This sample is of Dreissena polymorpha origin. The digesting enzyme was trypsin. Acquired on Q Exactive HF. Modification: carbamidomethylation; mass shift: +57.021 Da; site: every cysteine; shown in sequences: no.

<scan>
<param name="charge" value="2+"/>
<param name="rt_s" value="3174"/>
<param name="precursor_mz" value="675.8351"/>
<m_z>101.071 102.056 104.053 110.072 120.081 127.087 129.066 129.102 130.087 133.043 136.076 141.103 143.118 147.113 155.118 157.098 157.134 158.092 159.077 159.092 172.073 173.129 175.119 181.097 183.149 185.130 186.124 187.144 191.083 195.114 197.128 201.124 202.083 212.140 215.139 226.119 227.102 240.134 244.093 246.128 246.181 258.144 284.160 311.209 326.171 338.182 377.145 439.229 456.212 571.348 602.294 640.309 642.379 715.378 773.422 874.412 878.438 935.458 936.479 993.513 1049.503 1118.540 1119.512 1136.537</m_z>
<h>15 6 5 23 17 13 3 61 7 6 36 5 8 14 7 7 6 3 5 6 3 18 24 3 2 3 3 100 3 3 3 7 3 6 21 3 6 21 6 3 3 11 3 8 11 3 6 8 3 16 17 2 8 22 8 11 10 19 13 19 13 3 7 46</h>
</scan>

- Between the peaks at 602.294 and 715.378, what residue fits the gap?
  Measured gap 113.084 versus residue mass 113.084: a match to leucine or isoleucine (L/I).

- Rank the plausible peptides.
  TLSNGYLYTYR - 0.99

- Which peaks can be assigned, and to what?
  y1 +R = 175.119, y2 +Y = 338.182, y3 +T = 439.229, y4 +Y = 602.294, y5 +L = 715.378, y6 +Y = 878.438, y7 +G = 935.458, y8 +N = 1049.503, y9 +S = 1136.537, b2 +TL = 215.139, y1-NH3 = 158.092, y9-NH3 = 1119.512, b2-H2O = 197.128, b3-H2O = 284.160, b5-NH3 = 456.212, a2 = 187.144, internal NG = 172.073, internal LS-CO = 173.129, internal LS = 201.124, internal SN = 202.083, imm. Y = 136.076

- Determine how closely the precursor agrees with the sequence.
  theoretical_mz=675.8381; error=-4.4 ppm.

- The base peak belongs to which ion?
  The ion at m/z 187.144 is a2, corresponding to the first 2 residues (TL), charge 1+, minus CO.